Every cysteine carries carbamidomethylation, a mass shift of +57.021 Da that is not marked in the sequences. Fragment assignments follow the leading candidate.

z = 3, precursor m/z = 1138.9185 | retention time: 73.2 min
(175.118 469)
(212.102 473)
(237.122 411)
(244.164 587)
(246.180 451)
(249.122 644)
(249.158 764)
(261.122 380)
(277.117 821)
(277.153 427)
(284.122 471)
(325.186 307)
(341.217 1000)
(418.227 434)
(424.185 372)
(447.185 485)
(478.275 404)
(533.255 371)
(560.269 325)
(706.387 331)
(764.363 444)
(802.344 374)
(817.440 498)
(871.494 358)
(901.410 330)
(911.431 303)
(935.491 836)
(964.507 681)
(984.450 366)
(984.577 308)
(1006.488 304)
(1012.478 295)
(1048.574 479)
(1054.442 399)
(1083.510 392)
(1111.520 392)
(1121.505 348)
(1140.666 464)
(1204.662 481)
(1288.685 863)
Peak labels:
ion	m/z
y1	175.12
y6	706.39
y8	935.49
y9	1048.57
y10	1204.66
b7	817.44
b8	964.51
b11	1288.69
y8-CH4SO	871.49
y9-CH4SO	984.58
y10-CH4SO	1140.67
internal PNL	325.19
internal PYY	424.19
Top candidate: KFELGLEFPNLPYYIDGDVK[Formyl]LTQSM[Oxidation]AIIR
Estimated confidence: 0.40

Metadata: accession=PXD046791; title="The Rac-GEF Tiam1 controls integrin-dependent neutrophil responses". The analysed material came from Mus musculus. Proteins were subjected to digestion with trypsin. Instrument: Orbitrap Fusion Lumos (fragmentation by HCD).